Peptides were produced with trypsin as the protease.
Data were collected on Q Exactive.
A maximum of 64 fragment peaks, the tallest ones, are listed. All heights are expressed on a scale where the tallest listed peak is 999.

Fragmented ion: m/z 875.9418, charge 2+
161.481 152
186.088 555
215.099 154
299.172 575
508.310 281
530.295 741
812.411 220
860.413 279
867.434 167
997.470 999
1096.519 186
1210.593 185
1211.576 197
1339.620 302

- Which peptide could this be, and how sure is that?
  ANLLENVHAQEDIER - 99%

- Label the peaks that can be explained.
  b2 186.088
b3 299.172
y7 860.413
p-NH3++ 867.434
y8 997.470
y9 1096.519
y10 1210.593
y11 1339.620

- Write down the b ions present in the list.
  b2 and b3.

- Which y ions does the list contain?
  y7, y8, y9, y10 and y11.